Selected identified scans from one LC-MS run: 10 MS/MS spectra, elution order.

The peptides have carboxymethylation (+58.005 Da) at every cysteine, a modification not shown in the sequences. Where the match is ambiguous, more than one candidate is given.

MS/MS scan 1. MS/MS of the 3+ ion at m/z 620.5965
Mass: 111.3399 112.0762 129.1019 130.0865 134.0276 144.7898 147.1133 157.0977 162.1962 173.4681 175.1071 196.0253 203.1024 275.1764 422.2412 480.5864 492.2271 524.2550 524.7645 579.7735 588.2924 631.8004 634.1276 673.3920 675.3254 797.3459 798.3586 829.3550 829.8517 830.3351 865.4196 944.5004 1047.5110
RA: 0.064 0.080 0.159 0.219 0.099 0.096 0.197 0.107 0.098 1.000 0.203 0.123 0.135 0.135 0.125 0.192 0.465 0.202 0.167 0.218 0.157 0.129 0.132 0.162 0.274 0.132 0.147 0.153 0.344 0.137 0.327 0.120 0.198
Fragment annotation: a2 175.1071, b2 203.1024, y9²⁺ 524.2550, y10-NH3²⁺ 579.7735, y10²⁺ 588.2924, y11²⁺ 631.8004, y5 673.3920, y12²⁺ 675.3254, y14-CH4SO²⁺ 797.3459, y14²⁺ 829.3550, y9 1047.5110
Top hit: TTCM(+15.99)SSQGSDDEQIKR - 0.90
Backbone bonds with an ion: 6 of 15; Protein: Septin-10 (SEPTIN10, Q9P0V9); Order not fixed by the main ion series: C3-M4, G8-D11, E12-R16

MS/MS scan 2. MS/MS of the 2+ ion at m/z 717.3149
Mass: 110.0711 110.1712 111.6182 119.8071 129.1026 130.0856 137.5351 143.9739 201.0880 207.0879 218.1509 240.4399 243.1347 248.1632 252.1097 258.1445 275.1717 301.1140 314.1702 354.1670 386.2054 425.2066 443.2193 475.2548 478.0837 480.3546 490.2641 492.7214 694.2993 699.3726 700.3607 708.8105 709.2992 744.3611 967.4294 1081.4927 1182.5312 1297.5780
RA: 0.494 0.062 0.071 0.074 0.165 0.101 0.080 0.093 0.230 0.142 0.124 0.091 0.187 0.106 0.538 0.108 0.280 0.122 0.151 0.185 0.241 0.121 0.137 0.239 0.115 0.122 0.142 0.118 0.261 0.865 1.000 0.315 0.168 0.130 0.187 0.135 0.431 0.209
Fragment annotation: imm. H 110.0711, b2 252.1097, b9²⁺ 492.7214, y5 694.2993, prec-NH3²⁺ 708.8105, y8 967.4294, y9 1081.4927, y10 1182.5312
Top hit: HNTNTATPFCNR - 0.90
Backbone bonds with an ion: 5 of 11; Protein: EH domain-binding protein 1 (EHBP1, Q8NDI1); Order not fixed by the main ion series: H1-N2, T5-T7, P8-F9, C10-R12

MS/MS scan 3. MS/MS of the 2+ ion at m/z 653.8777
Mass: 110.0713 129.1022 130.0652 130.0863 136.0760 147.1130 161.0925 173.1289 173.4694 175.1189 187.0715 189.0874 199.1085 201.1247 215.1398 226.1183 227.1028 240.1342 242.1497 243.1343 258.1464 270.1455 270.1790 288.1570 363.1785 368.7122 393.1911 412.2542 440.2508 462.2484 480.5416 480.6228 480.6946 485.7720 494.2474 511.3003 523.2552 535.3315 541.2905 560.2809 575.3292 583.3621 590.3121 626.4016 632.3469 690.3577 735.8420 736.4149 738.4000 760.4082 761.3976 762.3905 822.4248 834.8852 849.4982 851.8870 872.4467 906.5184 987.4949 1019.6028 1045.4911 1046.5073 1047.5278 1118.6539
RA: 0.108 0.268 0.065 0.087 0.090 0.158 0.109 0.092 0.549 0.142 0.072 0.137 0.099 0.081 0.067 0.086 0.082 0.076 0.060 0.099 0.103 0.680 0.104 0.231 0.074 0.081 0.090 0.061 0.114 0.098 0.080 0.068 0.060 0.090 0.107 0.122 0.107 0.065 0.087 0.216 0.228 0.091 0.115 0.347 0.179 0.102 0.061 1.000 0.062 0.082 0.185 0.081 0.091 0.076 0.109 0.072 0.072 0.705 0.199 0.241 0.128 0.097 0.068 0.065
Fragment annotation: imm. H 110.0713, y1-H2O 129.1022, y1-NH3 130.0863, y1 147.1130, a2 161.0925, internal-TV-CO 173.1289, b2 189.0874, internal-TV 201.1247, internal-PQ 226.1183, y2-NH3 258.1464, b3-H2O 270.1455, b3 288.1570, internal-PQH 363.1785, y6²⁺ 368.7122, b5-H2O 440.2508, internal-PQHV 462.2484, y4 511.3003, y6 736.4149, y7 849.4982, y8 906.5184, y9 1019.6028
Top hit: STVLGLPQHVQK - 0.99
Backbone bonds with an ion: 7 of 11; Protein: NHS-like protein 3 (NHSL3, Q9P206); Order not fixed by the main ion series: S1-T2, P7-Q8, H9-Q11

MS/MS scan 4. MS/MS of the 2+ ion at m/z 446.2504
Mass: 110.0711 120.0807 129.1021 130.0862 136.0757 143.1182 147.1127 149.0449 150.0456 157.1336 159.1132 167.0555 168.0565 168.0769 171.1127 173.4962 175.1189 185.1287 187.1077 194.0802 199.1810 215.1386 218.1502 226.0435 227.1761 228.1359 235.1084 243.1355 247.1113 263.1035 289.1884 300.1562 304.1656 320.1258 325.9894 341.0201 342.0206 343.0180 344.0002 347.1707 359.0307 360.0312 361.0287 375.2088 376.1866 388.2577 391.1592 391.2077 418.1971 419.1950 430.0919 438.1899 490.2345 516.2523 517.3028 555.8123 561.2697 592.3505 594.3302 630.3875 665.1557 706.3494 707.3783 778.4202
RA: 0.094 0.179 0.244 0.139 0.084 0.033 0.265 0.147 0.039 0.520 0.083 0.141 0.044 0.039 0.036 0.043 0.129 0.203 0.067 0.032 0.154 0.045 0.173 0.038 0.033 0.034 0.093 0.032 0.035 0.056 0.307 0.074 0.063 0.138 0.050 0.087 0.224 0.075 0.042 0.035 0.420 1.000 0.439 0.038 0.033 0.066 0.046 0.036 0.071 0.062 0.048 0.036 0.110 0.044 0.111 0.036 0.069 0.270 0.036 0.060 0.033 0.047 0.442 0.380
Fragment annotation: imm. F 120.0807, y1-H2O 129.1021, y1-NH3 130.0862, y1 147.1127, a2 157.1336, b2 185.1287, y2 218.1502, internal-GVA 228.1359, y3 289.1884, b3 300.1562, internal-FGV 304.1656, internal-DFG 320.1258, y4 388.2577, internal-DFGV 419.1950, y6 592.3505, y7 707.3783, y8 778.4202
Top hit: LADFGVAAK - 0.99
Backbone bonds with an ion: 7 of 8; Protein: Mitogen-activated protein kinase kinase kinase kinase 5 (MAP4K5, Q9Y4K4); Order not fixed by the main ion series: F4-G5

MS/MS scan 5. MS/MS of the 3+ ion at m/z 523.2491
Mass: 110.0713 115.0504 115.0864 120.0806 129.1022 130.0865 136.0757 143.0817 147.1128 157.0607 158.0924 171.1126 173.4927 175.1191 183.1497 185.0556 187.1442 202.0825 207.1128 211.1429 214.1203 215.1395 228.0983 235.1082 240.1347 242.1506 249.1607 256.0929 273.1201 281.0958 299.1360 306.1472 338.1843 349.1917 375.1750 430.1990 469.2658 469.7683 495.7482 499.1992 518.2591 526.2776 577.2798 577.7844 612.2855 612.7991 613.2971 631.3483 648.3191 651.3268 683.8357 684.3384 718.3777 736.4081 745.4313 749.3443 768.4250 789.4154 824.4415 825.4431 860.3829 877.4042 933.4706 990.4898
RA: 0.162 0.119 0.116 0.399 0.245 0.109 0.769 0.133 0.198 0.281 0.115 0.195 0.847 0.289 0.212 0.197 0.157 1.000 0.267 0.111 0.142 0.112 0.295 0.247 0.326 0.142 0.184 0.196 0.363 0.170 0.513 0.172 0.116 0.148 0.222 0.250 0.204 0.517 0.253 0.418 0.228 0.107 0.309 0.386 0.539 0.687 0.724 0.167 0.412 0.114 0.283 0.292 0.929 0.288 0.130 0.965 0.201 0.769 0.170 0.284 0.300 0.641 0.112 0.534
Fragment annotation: imm. H 110.0713, internal-AA-CO 115.0864, imm. Y 136.0757, internal-AA 143.0817, y1-NH3 158.0924, y1 175.1191, b2-NH3 185.0556, b2 202.0825, internal-AY-CO 207.1128, internal-AAA 214.1203, internal-AY 235.1082, internal-LQ 242.1506, b3-NH3 256.0929, b3 273.1201, internal-AAY 306.1472, y2 338.1843, y5²⁺ 375.1750, y7²⁺ 495.7482, y3 499.1992, b10-H2O²⁺ 526.2776, y8²⁺ 577.2798, y8²⁺ iso1 577.7844, y4 612.2855, y9²⁺ 612.7991, y9²⁺ iso1 613.2971, y10²⁺ 648.3191, y11²⁺ 683.8357, y11²⁺ iso1 684.3384, y5 749.3443, y6-NH3 860.3829, y6 877.4042, y7 990.4898
Top hit: SNAAAYLQHLCYR - 0.99
Backbone bonds with an ion: 11 of 12; Protein: Catenin delta-1 (CTNND1, O60716); Order not fixed by the main ion series: S1-N2

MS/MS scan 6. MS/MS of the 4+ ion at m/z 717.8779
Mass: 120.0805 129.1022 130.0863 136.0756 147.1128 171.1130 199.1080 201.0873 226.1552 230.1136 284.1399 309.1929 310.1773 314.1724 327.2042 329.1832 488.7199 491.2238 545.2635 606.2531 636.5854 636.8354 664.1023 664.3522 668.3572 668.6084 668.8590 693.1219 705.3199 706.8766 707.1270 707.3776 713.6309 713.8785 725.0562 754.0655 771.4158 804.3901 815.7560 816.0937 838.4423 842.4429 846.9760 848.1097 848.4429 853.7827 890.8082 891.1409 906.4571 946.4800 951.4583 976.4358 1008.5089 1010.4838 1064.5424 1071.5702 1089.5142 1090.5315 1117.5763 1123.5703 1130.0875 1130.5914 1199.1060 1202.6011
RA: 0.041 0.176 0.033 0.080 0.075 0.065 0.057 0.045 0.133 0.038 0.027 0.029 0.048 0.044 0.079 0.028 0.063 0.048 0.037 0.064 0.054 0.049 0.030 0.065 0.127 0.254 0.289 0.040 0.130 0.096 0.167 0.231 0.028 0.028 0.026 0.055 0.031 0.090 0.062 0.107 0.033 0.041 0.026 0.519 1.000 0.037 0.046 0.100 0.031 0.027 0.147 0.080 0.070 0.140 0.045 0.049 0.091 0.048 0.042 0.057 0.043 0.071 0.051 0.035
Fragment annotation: y1-H2O 129.1022, y1-NH3 130.0863, imm. Y 136.0756, y1 147.1128, a2 171.1130, b2 199.1080, internal-SAA 230.1136, b3-H2O 309.1929, y2 310.1773, b3 327.2042, b11²⁺ 664.3522, y23⁴⁺ 668.3572, y23⁴⁺ iso1 668.6084, y23⁴⁺ iso2 668.8590, prec-NH3⁴⁺ 713.6309, y13-H2O²⁺ 713.8785, y14²⁺ 771.4158, y21³⁺ 815.7560, y21³⁺ iso1 816.0937, y22³⁺ 848.1097, y22³⁺ iso1 848.4429, b23³⁺ 853.7827, y23³⁺ 890.8082, y23³⁺ iso1 891.1409, y20²⁺ 1130.0875, y20²⁺ iso1 1130.5914
Top hit: TPKPWSLSCLRPAPPLRPSAALCYK - 0.90
Backbone bonds with an ion: 7 of 24; Protein: Rho guanine nucleotide exchange factor 7 (ARHGEF7, Q14155); Order not fixed by the main ion series: T1-P2, S6-R11, P12-C23

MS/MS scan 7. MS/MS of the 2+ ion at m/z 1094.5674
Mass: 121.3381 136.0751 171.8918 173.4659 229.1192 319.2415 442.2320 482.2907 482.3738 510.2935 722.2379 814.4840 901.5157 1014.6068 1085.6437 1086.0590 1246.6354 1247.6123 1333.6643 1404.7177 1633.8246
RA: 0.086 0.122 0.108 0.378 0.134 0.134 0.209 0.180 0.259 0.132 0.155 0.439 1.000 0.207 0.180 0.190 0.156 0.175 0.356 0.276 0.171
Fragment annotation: b2 229.1192, internal-DLNV 442.2320, y7 814.4840, y8 901.5157, y9 1014.6068, y10 1085.6437, prec-NH3²⁺ 1086.0590, y11 1246.6354, y12 1333.6643, y13 1404.7177, y15 1633.8246
Top hit: LDLNVTQASCAISPSQTLIR - 0.90
Backbone bonds with an ion: 9 of 19; Protein: Thrombospondin type-1 domain-containing protein 1 (THSD1, Q9NS62); Order not fixed by the main ion series: L1-D2, L3-V5, T6-Q7, P14-R20

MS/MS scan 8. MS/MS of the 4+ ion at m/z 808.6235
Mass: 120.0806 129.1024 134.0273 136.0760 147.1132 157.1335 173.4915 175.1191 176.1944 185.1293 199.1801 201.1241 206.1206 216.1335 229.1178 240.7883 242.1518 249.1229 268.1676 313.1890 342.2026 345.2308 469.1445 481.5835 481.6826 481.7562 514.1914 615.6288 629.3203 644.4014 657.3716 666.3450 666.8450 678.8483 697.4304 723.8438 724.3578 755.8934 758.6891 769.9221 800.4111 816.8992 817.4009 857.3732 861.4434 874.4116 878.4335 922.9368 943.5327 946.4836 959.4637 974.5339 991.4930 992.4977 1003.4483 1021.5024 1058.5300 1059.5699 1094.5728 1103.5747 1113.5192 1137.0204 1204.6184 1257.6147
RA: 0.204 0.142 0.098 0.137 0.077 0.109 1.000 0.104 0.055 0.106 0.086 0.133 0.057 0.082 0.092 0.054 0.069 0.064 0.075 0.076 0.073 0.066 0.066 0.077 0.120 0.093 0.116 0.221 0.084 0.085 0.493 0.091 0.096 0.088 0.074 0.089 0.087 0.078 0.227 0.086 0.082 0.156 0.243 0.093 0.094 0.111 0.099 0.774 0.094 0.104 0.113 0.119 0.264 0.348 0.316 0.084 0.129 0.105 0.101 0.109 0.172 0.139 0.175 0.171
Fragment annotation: a2 157.1335, y1 175.1191, b2 185.1293, b3 242.1518, internal-PGL 268.1676, b4 313.1890, y16³⁺ 615.6288, y6 657.3716, y12²⁺ 666.3450, y12²⁺ iso1 666.8450, y13²⁺ 723.8438, y14²⁺ 816.8992, y14²⁺ iso1 817.4009, y15²⁺ 874.4116, y16²⁺ 922.9368, y9 943.5327, b10 959.4637, y17²⁺ 1003.4483, b12 1113.5192, y20²⁺ 1137.0204
Top hit: ALGALVDSCAPGLCPDWDSWDASKPVTNAR - 0.90
Backbone bonds with an ion: 14 of 29; Protein: Filamin-A (FLNA, P21333); Order not fixed by the main ion series: A1-L2, L5-A10, P11-G12, S19-D21, A22-K24, P25-A29

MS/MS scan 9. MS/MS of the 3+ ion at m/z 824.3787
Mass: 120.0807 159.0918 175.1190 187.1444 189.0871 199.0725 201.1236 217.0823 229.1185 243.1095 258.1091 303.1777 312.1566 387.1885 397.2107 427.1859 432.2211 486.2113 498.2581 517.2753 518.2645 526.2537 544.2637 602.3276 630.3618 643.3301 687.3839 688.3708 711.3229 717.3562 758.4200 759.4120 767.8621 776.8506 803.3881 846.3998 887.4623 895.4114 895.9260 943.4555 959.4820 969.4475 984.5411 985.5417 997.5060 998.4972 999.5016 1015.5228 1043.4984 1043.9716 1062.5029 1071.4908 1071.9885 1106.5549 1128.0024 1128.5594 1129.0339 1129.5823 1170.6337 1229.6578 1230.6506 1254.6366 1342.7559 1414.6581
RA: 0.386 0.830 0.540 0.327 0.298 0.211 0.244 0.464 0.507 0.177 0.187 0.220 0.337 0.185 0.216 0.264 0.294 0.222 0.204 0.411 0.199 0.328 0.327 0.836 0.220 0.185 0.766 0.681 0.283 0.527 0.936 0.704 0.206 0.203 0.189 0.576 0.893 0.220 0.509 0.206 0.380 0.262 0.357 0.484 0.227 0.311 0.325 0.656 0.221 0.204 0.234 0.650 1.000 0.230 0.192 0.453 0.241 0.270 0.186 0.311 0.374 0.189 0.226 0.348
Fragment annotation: imm. F 120.0807, y1 175.1190, a2 189.0871, b2-H2O 199.0725, b2 217.0823, y2 303.1777, b3-H2O 312.1566, b4 387.1885, y3 432.2211, y5 602.3276, y6 717.3562, y7 846.3998, y8 959.4820, y16²⁺ 969.4475, y18²⁺ 1071.4908, y18²⁺ iso1 1071.9885, y9 1106.5549
Top hit: DTIGFDTLGHCFFLEDGIEQR - 0.99
Backbone bonds with an ion: 12 of 20; Protein: Cell surface hyaluronidase CEMIP2 (CEMIP2, Q9UHN6); Order not fixed by the main ion series: D1-T2, D6-F12, G17-I18
Probable co-eluting peptide: VEESVVNQGWITLQEAGINLDR (3+), giving b2 229.1185, y4 517.2753, b5 544.2637, y5 630.3618, b6 643.3301, y6 687.3839, y7 758.4200, y8 887.4623, y9 1015.5228, y11 1229.6578

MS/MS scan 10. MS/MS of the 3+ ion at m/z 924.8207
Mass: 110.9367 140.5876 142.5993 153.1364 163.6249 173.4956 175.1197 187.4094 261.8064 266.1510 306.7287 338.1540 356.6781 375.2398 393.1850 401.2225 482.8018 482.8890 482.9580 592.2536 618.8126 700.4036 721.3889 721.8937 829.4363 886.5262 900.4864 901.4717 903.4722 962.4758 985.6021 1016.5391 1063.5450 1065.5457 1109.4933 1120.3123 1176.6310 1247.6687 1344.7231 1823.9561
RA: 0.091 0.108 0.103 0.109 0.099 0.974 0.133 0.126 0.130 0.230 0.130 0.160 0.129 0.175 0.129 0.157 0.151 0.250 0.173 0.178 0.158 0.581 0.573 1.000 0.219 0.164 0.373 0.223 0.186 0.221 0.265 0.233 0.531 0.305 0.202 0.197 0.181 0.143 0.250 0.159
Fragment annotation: y1 175.1197, internal-PPA 266.1510, y3 375.2398, y6 700.4036, y13²⁺ 721.3889, y13²⁺ iso1 721.8937, y7 829.4363, y8 900.4864, b9 903.4722, b10 1016.5391, y9 1063.5450, y10 1176.6310, y11 1247.6687, y12 1344.7231
Top hit: LPSPPGPQELLDSPPALYAEPLDSLR - 0.90
Backbone bonds with an ion: 12 of 25; Protein: Docking protein 1 (DOK1, Q99704); Order not fixed by the main ion series: L1-E9, L11-S13, P21-D23, S24-L25

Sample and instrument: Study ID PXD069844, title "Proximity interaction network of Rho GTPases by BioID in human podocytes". The material is from Homo sapiens. Experimental condition: material: immortalized podocytes, streptavidin pulldown; treatment: BioID bait Rac1; genotype: nucleotide-free mutant. The digesting enzyme was trypsin. Mass spectrometer used: Orbitrap Fusion.